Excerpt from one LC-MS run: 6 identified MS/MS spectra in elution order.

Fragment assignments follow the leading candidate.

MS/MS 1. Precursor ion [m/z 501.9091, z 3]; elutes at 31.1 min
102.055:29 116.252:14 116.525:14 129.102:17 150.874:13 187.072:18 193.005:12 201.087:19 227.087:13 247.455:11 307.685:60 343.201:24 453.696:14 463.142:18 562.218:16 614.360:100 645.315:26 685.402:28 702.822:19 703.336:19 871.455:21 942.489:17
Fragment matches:
  614.360 y6
  307.685 y6^2+
  685.402 y7 +A
  343.201 y7^2+
  871.455 y9 +GE
  942.489 y10 +A
  645.315 y13^2+ +M[Oxidation]EA
  702.822 y14^2+ +D
  562.218 b5
  129.102 y1-18
  187.072 GE internal
  201.087 EA internal
  102.055 imm. E
Candidate sequences: {"VDM[Oxidation]EAAGEAPANKGK": 0.90}
Bond coverage: 6 of 14

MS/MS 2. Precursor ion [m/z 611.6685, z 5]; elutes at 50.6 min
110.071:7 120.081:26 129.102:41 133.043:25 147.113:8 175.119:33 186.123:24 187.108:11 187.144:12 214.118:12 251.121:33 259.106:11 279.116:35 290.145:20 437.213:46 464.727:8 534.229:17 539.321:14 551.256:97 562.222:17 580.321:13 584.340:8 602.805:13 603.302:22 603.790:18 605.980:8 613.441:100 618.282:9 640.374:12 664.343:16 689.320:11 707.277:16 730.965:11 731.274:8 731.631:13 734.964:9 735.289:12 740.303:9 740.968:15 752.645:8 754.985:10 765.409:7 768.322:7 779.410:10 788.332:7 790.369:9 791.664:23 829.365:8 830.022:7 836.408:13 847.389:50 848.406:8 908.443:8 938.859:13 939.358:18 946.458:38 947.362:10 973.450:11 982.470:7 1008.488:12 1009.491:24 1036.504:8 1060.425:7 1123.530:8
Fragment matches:
  175.119 y1 +R
  290.145 y2 +D
  437.213 y3 +F
  551.256 y4 +N
  664.343 y5 +L
  539.321 b5
  640.374 b6 +T
  938.859 b16^2+
  1060.425 b18^2+ +KD
  707.277 b18^3+
  740.303 b19^3+ +V
  534.229 y4-17
  735.289 b13-17^2+
  110.071 imm. H
  120.081 imm. F
  133.043 imm. C(cam)
  939.358 b16^2+ iso1
Candidate sequences: {"KPLEATC[Carbamidomethyl]C[Carbamidomethyl]C[Carbamidomethyl]GGHDTC[Carbamidomethyl]EKDVATLNFDR": 0.90}
Bond coverage: 10 of 25

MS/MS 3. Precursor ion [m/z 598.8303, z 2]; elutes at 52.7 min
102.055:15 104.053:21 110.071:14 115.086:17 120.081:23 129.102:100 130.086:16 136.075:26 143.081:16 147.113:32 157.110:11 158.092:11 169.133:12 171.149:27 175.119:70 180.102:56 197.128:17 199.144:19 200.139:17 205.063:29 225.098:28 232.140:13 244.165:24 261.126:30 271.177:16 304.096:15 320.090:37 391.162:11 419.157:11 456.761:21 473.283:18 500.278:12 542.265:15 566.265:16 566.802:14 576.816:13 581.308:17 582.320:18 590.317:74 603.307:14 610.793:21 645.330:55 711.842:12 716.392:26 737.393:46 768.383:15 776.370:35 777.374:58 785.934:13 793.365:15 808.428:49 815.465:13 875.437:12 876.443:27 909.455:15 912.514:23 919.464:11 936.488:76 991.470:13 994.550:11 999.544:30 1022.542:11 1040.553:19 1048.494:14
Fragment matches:
  175.119 y1 +R
  1040.553 y8
  909.455 b7
  1022.542 b8 +I
  157.110 y1-18
  158.092 y1-17
  271.177 y2-17
  994.550 a8
  590.317 p-17^2+
  120.081 imm. F
  136.075 imm. Y
Candidate sequences: {"RNYIFNTIR": 0.90}
Bond coverage: 3 of 8
Probably mixed in: M[Oxidation]GDVMGDLQGR (2+), giving b2 205.063, y2 232.140, b3 320.090, b4 419.157, y4 473.283, y6 645.330, y7 776.370, y8 875.437

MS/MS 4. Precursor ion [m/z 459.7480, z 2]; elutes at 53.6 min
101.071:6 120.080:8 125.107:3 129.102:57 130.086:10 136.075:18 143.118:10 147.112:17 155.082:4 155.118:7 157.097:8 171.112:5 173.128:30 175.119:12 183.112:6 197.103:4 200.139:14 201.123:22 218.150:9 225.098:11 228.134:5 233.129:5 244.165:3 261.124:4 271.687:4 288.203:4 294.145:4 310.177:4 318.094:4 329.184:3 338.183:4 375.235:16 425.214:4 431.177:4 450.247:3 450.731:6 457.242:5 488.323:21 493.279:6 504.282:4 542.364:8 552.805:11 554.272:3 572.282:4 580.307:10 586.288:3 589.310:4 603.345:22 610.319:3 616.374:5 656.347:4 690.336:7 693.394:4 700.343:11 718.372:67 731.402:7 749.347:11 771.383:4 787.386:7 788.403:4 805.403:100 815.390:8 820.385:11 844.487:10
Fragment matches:
  175.119 y1 +R
  288.203 y2 +L
  375.235 y3 +S
  488.323 y4 +I
  603.345 y5 +D
  718.372 y6 +D
  805.403 y7 +S
  201.123 b2 +LS
  431.177 b4 +DD
  787.386 y7-18
  183.112 b2-18
  173.128 a2
  318.094 SDD internal
Candidate sequences: {"LSDDISLR": 0.99}
Bond coverage: 7 of 7

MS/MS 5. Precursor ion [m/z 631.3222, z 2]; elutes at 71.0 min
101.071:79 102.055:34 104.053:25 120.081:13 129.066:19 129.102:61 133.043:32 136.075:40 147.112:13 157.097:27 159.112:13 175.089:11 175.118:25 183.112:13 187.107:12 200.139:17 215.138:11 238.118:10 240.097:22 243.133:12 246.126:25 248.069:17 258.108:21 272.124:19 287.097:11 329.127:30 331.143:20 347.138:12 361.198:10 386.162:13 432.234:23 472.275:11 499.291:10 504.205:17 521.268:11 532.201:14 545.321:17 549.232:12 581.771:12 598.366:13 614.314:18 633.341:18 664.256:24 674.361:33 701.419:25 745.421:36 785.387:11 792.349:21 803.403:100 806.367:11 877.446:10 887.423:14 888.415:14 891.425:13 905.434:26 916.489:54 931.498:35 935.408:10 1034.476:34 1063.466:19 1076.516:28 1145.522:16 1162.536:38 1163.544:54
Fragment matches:
  175.118 y1 +R
  745.421 y7
  931.498 y8 +W
  331.143 b3 +MAQ
  614.314 y6-18
  521.268 y9-18^2+
  175.089 a2
  101.071 imm. Q
  102.055 imm. E
  104.053 imm. M
Candidate sequences: {"MAQWLGTGLER": 0.90}
Bond coverage: 3 of 10

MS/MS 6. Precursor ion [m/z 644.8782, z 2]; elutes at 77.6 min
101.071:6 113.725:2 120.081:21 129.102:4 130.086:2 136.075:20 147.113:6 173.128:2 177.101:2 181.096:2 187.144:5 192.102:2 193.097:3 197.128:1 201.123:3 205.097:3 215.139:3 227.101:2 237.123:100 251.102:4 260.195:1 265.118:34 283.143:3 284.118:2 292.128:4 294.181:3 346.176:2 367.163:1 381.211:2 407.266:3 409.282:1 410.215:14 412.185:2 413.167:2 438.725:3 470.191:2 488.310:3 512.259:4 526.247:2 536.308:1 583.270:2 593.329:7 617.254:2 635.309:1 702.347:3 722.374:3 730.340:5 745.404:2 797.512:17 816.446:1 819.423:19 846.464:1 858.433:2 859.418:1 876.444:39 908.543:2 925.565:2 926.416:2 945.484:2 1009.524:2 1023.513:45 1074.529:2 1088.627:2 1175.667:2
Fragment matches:
  147.113 y1 +K
  488.310 y4 +VLE
  797.512 y7 +PVI
  925.565 y8 +Q
  1088.627 y9 +Y
  1175.667 y10 +S
  201.123 b2 +LS
  129.102 y1-18
  130.086 y1-17
  908.543 y8-17
  536.308 y9-17^2+
  346.176 b3-18
  173.128 a2
  101.071 imm. Q
  136.075 imm. Y
Candidate sequences: {"LSYQPVIVLEK": 0.90}
Bond coverage: 6 of 10
Probably mixed in: TYFGPEGELFK (2+), giving b2 265.118, y2 294.181, y3 407.266, b3 412.185, y5 593.329, y6 722.374, y7 819.423, y8 876.444, y9 1023.513

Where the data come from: The protease used was trypsin. Mass spectrometer: Orbitrap Exploris 480. Fragmentation method: HCD.